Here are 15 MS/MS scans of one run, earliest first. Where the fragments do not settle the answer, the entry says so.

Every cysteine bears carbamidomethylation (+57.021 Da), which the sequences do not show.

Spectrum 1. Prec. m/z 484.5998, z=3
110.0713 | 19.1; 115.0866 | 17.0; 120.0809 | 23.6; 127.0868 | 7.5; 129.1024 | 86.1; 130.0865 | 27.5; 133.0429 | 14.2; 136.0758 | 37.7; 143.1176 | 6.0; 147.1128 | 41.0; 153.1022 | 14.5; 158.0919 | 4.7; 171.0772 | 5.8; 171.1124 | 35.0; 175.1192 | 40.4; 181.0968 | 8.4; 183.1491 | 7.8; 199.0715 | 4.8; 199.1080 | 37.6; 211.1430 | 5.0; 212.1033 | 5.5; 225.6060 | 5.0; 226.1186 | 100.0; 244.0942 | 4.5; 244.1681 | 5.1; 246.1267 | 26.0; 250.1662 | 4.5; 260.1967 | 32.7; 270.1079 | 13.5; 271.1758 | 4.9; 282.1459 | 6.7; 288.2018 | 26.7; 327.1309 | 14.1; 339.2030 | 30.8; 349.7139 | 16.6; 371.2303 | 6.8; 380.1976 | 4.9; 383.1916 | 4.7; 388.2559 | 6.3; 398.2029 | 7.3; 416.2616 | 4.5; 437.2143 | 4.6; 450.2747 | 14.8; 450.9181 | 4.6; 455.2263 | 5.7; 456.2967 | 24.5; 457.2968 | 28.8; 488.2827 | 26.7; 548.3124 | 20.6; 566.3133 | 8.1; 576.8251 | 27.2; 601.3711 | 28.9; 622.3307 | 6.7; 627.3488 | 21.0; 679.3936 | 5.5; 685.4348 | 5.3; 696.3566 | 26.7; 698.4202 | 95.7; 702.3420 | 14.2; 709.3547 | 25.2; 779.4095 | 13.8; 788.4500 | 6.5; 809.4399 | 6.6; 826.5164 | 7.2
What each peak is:
- 175.12: y1 +R
- 288.20: y2 +I
- 488.28: y4 +AE
- 601.37: y5 +L
- 698.42: y6 +P
- 349.71: y6++
- 826.52: y7 +K
- 548.31: y10++ +PGD
- 576.83: y11++ +G
- 627.35: y12++ +T
- 450.92: y13+++ +P
- 199.11: b2 +TP
- 158.09: y1-NH3
- 271.18: y2-NH3
- 181.10: b2-H2O
- 282.15: b3-H2O
- 171.11: a2
- 212.10: internal GPG
- 270.11: internal PGD
- 327.13: internal GPGD
- 398.20: internal PGDK
Rank 1: TPTGPGDKPLAEIR (prob. 99%)
Error: -0.3 ppm; Explained intensity: 38%; Protein: Peptidyl-prolyl cis-trans isomerase (LOC101258772, A0A3Q7HJI7); Order not fixed by the main ion series: P5-D7, A11-E12

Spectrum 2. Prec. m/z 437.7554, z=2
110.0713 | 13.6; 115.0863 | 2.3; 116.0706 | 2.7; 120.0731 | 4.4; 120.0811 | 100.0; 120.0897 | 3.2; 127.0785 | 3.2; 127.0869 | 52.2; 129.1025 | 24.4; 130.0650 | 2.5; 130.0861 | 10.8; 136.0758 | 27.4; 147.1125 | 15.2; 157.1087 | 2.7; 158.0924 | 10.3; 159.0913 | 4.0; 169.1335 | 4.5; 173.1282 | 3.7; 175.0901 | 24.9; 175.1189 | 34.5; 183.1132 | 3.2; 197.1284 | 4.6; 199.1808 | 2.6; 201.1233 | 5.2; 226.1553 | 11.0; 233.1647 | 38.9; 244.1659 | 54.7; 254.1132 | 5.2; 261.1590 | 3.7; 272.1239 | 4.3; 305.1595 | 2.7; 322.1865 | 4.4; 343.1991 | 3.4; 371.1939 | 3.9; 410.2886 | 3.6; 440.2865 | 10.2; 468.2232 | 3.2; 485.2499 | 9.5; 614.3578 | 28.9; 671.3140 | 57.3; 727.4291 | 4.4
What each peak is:
- 147.11: y1 +K
- 244.17: y2 +P
- 440.29: y4 +PV
- 614.36: y6 +SS
- 727.43: y7 +L
- 261.16: b2 +FL
- 129.10: y1-H2O
- 130.09: y1-NH3
- 226.16: y2-H2O
- 233.16: a2
- 169.13: internal PV-CO
- 173.13: internal LS-CO
- 183.11: internal LS-H2O
- 197.13: internal PV
- 201.12: internal LS
- 254.11: internal SSP-H2O
- 272.12: internal SSP
- 371.19: internal SSPV
- 120.08: imm F
Rank 1: FLSSPVPK (prob. 95%)
Error: +0.3 ppm; Explained intensity: 55%; Protein: Protein phosphatase methylesterase 1 (LOC101265196, A0A3Q7IVQ1); Order not fixed by the main ion series: P5-V6

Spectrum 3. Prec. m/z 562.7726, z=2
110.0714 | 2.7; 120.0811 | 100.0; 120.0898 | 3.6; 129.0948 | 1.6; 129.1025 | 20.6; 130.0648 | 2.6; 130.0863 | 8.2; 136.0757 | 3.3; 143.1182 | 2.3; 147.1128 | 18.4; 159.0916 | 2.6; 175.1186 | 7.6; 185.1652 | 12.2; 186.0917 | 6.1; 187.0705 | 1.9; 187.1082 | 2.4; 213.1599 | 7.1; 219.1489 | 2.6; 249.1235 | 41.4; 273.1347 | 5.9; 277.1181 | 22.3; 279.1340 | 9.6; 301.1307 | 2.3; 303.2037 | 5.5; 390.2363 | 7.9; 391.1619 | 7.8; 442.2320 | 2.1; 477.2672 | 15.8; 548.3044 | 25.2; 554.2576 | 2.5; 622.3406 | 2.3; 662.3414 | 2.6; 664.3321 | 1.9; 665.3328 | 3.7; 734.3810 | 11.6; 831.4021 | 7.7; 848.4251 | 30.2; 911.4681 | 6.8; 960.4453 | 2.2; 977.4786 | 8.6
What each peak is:
- 147.11: y1 +K
- 303.20: y3 +GV
- 390.24: y4 +S
- 477.27: y5 +S
- 548.30: y6 +A
- 734.38: y7 +W
- 848.43: y8 +N
- 977.48: y9 +E
- 277.12: b2 +FE
- 391.16: b3 +N
- 129.10: y1-H2O
- 130.09: y1-NH3
- 831.40: y8-NH3
- 960.45: y9-NH3
- 249.12: a2
- 554.26: parent-NH3++
- 273.13: internal NW-CO
- 301.13: internal NW
- 120.08: imm F
- 159.09: imm W
Rank 1: FENWASSGVK (prob. 99%)
Error: +0.7 ppm; Explained intensity: 80%; Protein: FAD-binding FR-type domain-containing protein (LOC101262213, A0A3Q7GAU9); Order not fixed by the main ion series: G8-V9

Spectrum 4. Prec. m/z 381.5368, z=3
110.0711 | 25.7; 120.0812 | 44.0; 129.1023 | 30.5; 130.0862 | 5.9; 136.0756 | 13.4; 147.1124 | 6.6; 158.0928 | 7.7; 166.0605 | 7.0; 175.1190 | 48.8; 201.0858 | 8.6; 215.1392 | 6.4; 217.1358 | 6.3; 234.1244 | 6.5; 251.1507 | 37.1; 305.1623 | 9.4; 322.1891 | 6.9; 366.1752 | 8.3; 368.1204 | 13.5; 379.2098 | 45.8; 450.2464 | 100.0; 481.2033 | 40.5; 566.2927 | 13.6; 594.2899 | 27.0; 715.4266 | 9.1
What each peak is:
- 175.12: y1 +R
- 322.19: y2 +F
- 379.21: y3 +G
- 450.25: y4 +A
- 251.15: b2 +LH
- 366.18: b3 +D
- 481.20: b4 +D
- 594.29: b5 +L
- 158.09: y1-NH3
- 305.16: y2-NH3
- 566.29: a5
- 368.12: internal HDD
- 110.07: imm H
- 120.08: imm F
Rank 1: LHDDLVAGFR (prob. 99%)
Error: +0.5 ppm; Explained intensity: 81%; Order not fixed by the main ion series: L1-H2

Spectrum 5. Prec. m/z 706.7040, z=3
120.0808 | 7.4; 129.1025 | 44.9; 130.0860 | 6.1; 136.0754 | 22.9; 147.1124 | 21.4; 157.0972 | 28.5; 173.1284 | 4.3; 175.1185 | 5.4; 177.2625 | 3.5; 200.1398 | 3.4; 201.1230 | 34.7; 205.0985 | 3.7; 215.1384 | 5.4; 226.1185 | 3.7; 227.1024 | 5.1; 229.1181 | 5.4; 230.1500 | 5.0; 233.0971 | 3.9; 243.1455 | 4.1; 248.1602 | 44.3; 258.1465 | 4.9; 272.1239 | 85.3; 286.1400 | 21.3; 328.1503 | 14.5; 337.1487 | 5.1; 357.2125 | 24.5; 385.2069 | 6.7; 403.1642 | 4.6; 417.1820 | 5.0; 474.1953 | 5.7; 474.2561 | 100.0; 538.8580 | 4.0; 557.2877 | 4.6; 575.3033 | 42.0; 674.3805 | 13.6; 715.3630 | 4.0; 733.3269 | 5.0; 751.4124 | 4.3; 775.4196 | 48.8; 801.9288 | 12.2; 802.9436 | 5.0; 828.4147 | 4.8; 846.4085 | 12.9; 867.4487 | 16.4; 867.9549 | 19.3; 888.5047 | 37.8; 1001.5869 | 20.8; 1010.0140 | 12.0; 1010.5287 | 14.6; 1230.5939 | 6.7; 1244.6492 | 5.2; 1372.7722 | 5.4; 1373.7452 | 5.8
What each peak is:
- 147.11: y1 +K
- 248.16: y2 +T
- 474.26: y4 +PE
- 575.30: y5 +T
- 674.38: y6 +V
- 775.42: y7 +T
- 888.50: y8 +I
- 1001.59: y9 +L
- 1372.77: y12 +ENK
- 751.41: y13++ +E
- 801.93: y14++ +T
- 867.45: y15++ +M
- 1010.01: y18++ +GDI
- 157.10: b2 +VG
- 272.12: b3 +D
- 385.21: b4 +I
- 1230.59: b11
- 130.09: y1-NH3
- 230.15: y2-H2O
- 229.12: y4-NH3++
- 557.29: y5-H2O
- 129.10: a2
- 357.21: a4
- 173.13: internal TV-CO
- 201.12: internal TV
- 205.10: internal MT-CO
- 215.14: internal IT
- 227.10: internal PE
- 233.10: internal MT
- 243.15: internal NK
- 286.14: internal GDI
- 328.15: internal TPE
- 417.18: internal GDIM
- 867.95: y15++ iso1
Rank 1: VGDIMTEENKLITVTPETK (prob. 99%)
Error: -1.1 ppm; Explained intensity: 85%; Protein: CBS domain-containing protein (LOC101250246, A0A3Q7HZK1); Order not fixed by the main ion series: E8-K10, P16-E17

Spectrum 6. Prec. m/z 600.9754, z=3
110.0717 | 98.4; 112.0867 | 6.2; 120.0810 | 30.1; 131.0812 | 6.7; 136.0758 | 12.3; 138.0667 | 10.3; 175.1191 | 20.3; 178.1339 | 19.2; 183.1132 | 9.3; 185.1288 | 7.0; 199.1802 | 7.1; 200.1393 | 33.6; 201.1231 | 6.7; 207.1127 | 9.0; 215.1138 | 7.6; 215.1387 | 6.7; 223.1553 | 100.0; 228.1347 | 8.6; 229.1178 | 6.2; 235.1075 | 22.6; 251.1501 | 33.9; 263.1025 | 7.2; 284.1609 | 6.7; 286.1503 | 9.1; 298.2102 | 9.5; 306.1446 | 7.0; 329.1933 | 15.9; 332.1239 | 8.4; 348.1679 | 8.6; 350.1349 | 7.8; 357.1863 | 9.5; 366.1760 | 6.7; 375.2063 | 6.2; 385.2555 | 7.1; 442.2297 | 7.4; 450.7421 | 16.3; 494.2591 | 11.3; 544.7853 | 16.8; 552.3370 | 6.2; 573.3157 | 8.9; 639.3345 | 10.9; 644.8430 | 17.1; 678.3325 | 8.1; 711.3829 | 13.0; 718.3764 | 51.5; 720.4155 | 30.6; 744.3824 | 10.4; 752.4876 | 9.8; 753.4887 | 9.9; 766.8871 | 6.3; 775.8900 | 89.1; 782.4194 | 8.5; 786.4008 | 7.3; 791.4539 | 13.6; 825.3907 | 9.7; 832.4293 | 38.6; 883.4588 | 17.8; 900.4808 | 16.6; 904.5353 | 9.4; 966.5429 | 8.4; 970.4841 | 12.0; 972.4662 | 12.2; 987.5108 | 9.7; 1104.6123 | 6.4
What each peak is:
- 175.12: y1 +R
- 329.19: y3 +PG
- 900.48: y9
- 450.74: y9++
- 987.51: y10 +S
- 494.26: y10++
- 544.79: y11++ +T
- 644.84: y13++ +SL
- 718.38: y14++ +F
- 775.89: y15++ +D
- 832.43: y16++ +I
- 251.15: b2 +HI
- 366.18: b3 +D
- 357.19: b6++ +FSL
- 215.11: y2-NH3
- 639.33: y7-NH3
- 786.40: y8-NH3
- 883.46: y9-NH3
- 442.23: y9-NH3++
- 970.48: y10-NH3
- 766.89: y15-H2O++
- 348.17: b3-H2O
- 223.16: a2
- 183.11: internal SL-H2O
- 201.12: internal SL
- 207.11: internal FS-CO
- 215.14: internal LT
- 229.12: internal ID
- 235.11: internal FS
- 263.10: internal DF
- 332.12: internal DFS-H2O
- 350.13: internal DFS
- 110.07: imm H
- 112.09: imm R-NH3
- 120.08: imm F
Rank 1: HIDFSLTSPFGGGRPGR (prob. 99%)
Error: -1.3 ppm; Explained intensity: 70%; Protein: Uncharacterized protein (LOC101257063, K4ATQ2); Order not fixed by the main ion series: S5-L6, P9-R14, P15-G16
Probable second peptide in the scan: SAQDIALAELAPTHPIR/3 at m/z 601.66, with y3 385.26, y6 720.42, y7 791.45, y8 904.54, y10 1104.61

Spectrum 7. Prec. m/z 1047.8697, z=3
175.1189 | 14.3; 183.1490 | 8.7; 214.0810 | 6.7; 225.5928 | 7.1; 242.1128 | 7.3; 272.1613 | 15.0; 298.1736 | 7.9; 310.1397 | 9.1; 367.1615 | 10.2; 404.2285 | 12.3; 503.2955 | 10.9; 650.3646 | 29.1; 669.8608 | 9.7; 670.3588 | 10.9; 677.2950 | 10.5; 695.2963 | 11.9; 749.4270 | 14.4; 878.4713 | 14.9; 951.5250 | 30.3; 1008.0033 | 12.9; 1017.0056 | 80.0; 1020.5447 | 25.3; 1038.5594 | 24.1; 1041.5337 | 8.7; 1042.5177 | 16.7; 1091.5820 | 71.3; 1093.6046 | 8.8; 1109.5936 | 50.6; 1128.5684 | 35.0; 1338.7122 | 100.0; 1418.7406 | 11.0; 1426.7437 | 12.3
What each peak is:
- 175.12: y1 +R
- 404.23: y3 +TQ
- 503.30: y4 +V
- 650.36: y5 +F
- 749.43: y6 +V
- 878.47: y7 +E
- 1041.53: y8 +Y
- 1128.57: y9 +S
- 1338.71: y11 +PL
- 669.86: y11++
- 1017.01: y19++
- 272.16: b3 +SAI
- 951.53: b10
- 1038.56: b11 +S
- 1109.59: b12 +A
- 1418.74: b15 +PPD
- 1008.00: y19-H2O++
- 1020.54: b11-H2O
- 1091.58: b12-H2O
- 242.11: internal GPS
- 310.14: internal PPD
- 367.16: internal PPDG
- 670.36: y11++ iso1
Rank 1: SAIVTLTHGASAPPDGPSGSPLSYEVFVTQR (prob. 90%)
Error: +3.0 ppm; Explained intensity: 87%; Protein: AIG1-type G domain-containing protein (A0A3Q7J1E9); Order not fixed by the main ion series: S1-I3, V4-A10, P13-D15, G16-S20, P21-L22, T29-Q30

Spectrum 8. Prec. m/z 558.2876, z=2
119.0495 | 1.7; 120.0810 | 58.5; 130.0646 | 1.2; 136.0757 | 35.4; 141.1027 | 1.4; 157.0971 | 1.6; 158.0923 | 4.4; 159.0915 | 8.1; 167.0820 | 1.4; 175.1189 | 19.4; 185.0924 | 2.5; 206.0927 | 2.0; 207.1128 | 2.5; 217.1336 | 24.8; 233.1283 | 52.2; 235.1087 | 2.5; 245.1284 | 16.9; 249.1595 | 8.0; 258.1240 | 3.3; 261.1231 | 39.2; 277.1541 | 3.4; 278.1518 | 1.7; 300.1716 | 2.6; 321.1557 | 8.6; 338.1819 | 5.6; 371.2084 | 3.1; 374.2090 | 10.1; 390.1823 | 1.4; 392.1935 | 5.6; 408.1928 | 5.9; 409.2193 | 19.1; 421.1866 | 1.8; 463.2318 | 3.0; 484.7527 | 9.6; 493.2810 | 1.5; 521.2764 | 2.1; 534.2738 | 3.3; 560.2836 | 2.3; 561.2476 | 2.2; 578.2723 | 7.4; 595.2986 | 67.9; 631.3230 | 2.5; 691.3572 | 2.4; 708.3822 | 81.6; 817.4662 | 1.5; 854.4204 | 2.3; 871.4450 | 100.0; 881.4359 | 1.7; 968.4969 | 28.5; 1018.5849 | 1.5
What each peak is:
- 175.12: y1 +R
- 338.18: y2 +Y
- 409.22: y3 +A
- 595.30: y4 +W
- 708.38: y5 +L
- 871.45: y6 +Y
- 968.50: y7 +P
- 484.75: y7++
- 245.13: b2 +FP
- 408.19: b3 +Y
- 521.28: b4 +L
- 158.09: y1-NH3
- 321.16: y2-NH3
- 392.19: y3-NH3
- 578.27: y4-NH3
- 691.36: y5-NH3
- 854.42: y6-NH3
- 390.18: b3-H2O
- 217.13: a2
- 493.28: a4
- 207.11: internal AY-CO
- 233.13: internal PY-CO
- 235.11: internal AY
- 249.16: internal YL-CO
- 258.12: internal WA
- 261.12: internal PY
- 277.15: internal YL
- 300.17: internal LW
- 371.21: internal LWA
- 374.21: internal PYL
- 421.19: internal WAY
- 463.23: internal YLW
- 534.27: internal YLWA
- 560.28: internal PYLW
- 631.32: internal PYLWA
- 120.08: imm F
- 136.08: imm Y
- 159.09: imm W
Rank 1: FPYLWAYR (prob. 99%)
Error: +0.6 ppm; Explained intensity: 97%; Protein: Uncharacterized protein (A0A3Q7EN87); Order not fixed by the main ion series: none

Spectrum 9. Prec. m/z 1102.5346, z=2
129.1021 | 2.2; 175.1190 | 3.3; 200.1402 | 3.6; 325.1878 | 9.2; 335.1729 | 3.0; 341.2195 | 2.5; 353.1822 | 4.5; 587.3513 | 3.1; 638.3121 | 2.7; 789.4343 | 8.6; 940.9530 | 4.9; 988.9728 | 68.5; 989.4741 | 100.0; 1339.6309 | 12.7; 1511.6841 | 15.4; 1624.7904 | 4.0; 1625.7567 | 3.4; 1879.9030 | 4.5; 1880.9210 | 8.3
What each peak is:
- 175.12: y1 +R
- 587.35: y5
- 789.43: y7 +AM
- 1339.63: y12
- 1511.68: y14 +GD
- 1879.90: y18
- 988.97: y19++ +P
- 325.19: b3 +NLP
- 200.14: a2
- 353.18: internal PPSA
- 989.47: y19++ iso1
- 1880.92: y18 iso1
Rank 1: NLPPSAIGDSSNFDAMGLLER (prob. 90%)
Error: -1.5 ppm; Explained intensity: 91%; Protein: Uncharacterized protein (A0A3Q7FTM5); Order not fixed by the main ion series: N1-L2, P4-I7, G8-D9, S10-D14, A15-M16, G17-E20

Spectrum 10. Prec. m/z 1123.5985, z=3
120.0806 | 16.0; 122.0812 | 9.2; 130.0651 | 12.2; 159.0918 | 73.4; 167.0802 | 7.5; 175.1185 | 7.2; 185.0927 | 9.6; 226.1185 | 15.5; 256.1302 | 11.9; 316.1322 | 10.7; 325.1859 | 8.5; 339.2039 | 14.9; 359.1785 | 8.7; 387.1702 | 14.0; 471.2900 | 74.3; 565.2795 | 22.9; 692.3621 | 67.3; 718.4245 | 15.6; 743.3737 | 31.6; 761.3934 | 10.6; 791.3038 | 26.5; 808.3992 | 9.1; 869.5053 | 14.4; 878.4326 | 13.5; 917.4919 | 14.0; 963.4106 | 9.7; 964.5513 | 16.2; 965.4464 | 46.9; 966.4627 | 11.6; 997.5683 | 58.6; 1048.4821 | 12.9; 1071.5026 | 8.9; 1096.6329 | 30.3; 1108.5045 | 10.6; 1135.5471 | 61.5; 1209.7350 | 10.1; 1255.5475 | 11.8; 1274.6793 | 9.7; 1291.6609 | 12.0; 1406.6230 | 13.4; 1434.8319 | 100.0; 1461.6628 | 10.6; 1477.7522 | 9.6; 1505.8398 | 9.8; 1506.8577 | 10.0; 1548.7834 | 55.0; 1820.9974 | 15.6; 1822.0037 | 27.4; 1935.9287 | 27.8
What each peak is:
- 471.29: y4
- 869.51: y8
- 997.57: y10 +GA
- 1096.63: y11 +V
- 1209.74: y12 +L
- 1434.83: y15 +PGA
- 1505.84: y16 +A
- 1821.00: y19 +PSM
- 565.28: b5
- 761.39: b7 +PV
- 917.49: b9 +GV
- 1291.66: b13
- 1477.75: b14 +W
- 1548.78: b15 +A
- 743.37: b7-H2O
- 167.08: internal PS-H2O
- 185.09: internal PS
- 226.12: internal APG
- 256.13: internal APS
- 316.13: internal PSM
- 325.19: internal PVQ
- 339.20: internal PGAL
- 387.17: internal APSM
- 159.09: imm W
- 1822.00: y19 iso1
Rank 1: IDQAHPVGVTSVSWAPSMAPGALVGAGVLEPVQK (prob. 90%)
Error: +4.1 ppm; Explained intensity: 60%; Protein: Uncharacterized protein (LOC101265789, A0A3Q7FW84); Order not fixed by the main ion series: I1-H5, P6-V7, G8-V9, T10-S13, P16-M18, P20-A22, G25-A26, G27-E30, P31-K34

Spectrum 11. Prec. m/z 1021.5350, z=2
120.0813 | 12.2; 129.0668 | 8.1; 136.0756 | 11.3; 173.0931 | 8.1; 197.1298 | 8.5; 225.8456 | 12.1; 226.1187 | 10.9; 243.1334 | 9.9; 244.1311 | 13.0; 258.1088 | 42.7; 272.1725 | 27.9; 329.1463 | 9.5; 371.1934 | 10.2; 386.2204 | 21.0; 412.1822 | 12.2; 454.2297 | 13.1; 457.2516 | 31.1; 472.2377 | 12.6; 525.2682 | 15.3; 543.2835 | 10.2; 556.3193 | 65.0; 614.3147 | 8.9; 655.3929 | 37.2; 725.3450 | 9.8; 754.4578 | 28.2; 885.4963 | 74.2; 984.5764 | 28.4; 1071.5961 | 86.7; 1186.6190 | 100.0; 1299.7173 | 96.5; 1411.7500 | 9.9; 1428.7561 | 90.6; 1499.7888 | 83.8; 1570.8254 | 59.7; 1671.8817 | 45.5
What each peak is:
- 272.17: y2 +PR
- 386.22: y3 +N
- 457.25: y4 +A
- 556.32: y5 +V
- 655.39: y6 +V
- 754.46: y7 +V
- 885.50: y8 +M
- 984.58: y9 +V
- 1071.60: y10 +S
- 1186.62: y11 +D
- 1299.72: y12 +L
- 1428.76: y13 +E
- 1499.79: y14 +A
- 1570.83: y15 +A
- 1671.88: y16 +T
- 129.07: b2 +AG
- 258.11: b3 +E
- 371.19: b4 +L
- 472.24: b5 +T
- 543.28: b6 +A
- 614.31: b7 +A
- 1411.75: y13-NH3
- 454.23: b5-H2O
- 525.27: b6-H2O
- 725.35: b8-H2O
- 173.09: internal TA
- 226.12: internal TAA-H2O
- 243.13: internal EL
- 244.13: internal TAA
Rank 1: AGELTAAELDSVMVVVANPR (prob. 99%)
Error: +2.0 ppm; Explained intensity: 94%; Protein: 40S ribosomal protein S18 (LOC101266399, A0A3Q7FJL7); Order not fixed by the main ion series: A1-G2, P19-R20

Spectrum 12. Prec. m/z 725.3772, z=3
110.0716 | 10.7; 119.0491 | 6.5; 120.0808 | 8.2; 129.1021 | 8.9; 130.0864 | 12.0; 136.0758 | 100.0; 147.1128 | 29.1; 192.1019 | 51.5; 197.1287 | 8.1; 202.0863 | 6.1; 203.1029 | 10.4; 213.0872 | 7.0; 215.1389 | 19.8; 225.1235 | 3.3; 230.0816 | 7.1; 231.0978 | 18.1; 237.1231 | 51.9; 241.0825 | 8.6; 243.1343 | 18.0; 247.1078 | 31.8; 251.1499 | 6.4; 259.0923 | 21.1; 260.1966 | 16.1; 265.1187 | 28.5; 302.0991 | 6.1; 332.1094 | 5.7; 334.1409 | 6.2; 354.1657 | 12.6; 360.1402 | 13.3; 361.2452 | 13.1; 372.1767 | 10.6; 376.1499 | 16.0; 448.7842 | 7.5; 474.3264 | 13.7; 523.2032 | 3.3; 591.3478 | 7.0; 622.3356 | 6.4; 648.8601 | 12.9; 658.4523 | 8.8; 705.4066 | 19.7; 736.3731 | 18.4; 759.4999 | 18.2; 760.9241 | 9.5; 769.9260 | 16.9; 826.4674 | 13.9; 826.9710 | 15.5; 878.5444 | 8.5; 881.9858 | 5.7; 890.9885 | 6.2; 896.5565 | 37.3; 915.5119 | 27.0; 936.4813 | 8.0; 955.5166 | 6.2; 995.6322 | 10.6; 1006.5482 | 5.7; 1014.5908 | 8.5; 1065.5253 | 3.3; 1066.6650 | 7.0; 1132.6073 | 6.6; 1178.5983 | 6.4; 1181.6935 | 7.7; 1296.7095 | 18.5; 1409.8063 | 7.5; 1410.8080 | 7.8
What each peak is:
- 147.11: y1 +K
- 260.20: y2 +L
- 361.25: y3 +T
- 474.33: y4 +L
- 658.45: y6 +AI
- 759.50: y7 +T
- 896.56: y8 +H
- 448.78: y8++
- 995.63: y9 +V
- 1066.67: y10 +A
- 1181.69: y11 +D
- 591.35: y11++
- 1296.71: y12 +D
- 648.86: y12++
- 1409.81: y13 +L
- 705.41: y13++
- 769.93: y14++ +E
- 826.47: y15++ +L
- 890.99: y16++ +E
- 955.52: y17++ +E
- 265.12: b2 +YT
- 523.20: b4 +EE
- 129.10: y1-H2O
- 130.09: y1-NH3
- 878.54: y8-H2O
- 760.92: y14-H2O++
- 881.99: y16-H2O++
- 247.11: b2-H2O
- 376.15: b3-H2O
- 237.12: a2
- 197.13: internal LT-H2O
- 203.10: internal TE-CO
- 213.09: internal TE-H2O
- 215.14: internal LT
- 225.12: internal EL-H2O
- 231.10: internal TE
- 241.08: internal EE-H2O
- 243.13: internal EL
- 259.09: internal EE
- 302.10: internal DDA
- 354.17: internal EEL-H2O
- 360.14: internal TEE
- 372.18: internal EEL
- 110.07: imm H
- 136.08: imm Y
- 826.97: y15++ iso1
- 1410.81: y13 iso1
Rank 1: YTEELELDDAVHTAILTLK (prob. 99%)
Error: -2.6 ppm; Explained intensity: 80%; Protein: Proteasome alpha-type subunits domain-containing protein (A0A3Q7IB13); Order not fixed by the main ion series: Y1-T2, A14-I15
Probable second peptide in the scan: HLVGGSANISDEIFGEFIVPEKAETLK/4 at m/z 725.88, with b2 251.15, b7 622.34, b8 736.37, y8 915.51, y9 1014.59

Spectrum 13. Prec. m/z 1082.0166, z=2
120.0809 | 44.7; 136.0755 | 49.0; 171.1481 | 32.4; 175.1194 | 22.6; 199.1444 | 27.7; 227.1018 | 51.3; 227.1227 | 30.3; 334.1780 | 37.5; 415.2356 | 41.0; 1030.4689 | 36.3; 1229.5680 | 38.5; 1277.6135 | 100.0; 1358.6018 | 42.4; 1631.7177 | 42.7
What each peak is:
- 1229.57: y10
- 1358.60: y11 +E
- 1631.72: y13 +SW
- 199.14: b2 +VV
- 415.24: b4-H2O
- 171.15: a2
- 334.18: internal VSF
- 120.08: imm F
- 136.08: imm Y
Rank 1: VVSFVSWELFDEQSAEYK (prob. 60%)

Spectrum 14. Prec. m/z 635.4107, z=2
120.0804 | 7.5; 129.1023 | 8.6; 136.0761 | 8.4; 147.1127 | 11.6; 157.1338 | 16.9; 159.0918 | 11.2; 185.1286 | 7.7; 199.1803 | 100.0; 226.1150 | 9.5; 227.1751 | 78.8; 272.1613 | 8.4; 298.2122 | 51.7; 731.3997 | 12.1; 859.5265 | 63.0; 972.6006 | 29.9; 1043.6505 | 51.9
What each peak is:
- 147.11: y1 +K
- 859.53: y8
- 972.60: y9 +I
- 1043.65: y10 +A
- 227.18: b2 +IL
- 298.21: b3 +A
- 129.10: y1-H2O
- 199.18: a2
- 157.13: internal LA-CO
- 185.13: internal LA
- 272.16: internal AIS
Rank 1: ILAISALNTLLK (prob. 90%)
Error: +0.1 ppm; Explained intensity: 90%; Protein: Proteasome activator Blm10 middle HEAT repeats region domain-containing protein (A0A3Q7HIN5); Order not fixed by the main ion series: S5-L11

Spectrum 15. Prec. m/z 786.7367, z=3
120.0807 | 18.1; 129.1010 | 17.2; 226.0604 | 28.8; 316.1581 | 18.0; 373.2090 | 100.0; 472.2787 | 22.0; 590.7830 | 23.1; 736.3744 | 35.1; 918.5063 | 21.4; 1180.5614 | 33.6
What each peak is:
- 373.21: y3 +PEK
- 472.28: y4 +V
- 918.51: y8
- 736.37: b8
- 1180.56: b12
- 590.78: b12++
- 129.10: y1-H2O
- 120.08: imm F
Rank 1: HLVGGSANISDEIFGEFIVPEK (prob. 60%)

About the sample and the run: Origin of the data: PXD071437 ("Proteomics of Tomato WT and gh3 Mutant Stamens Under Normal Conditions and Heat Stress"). Sample: Solanum lycopersicum. Sample conditions: strain: Micro-Tom; material: stamens from 10 mm floral buds. The digest was prepared with trypsin. Measured on Q Exactive.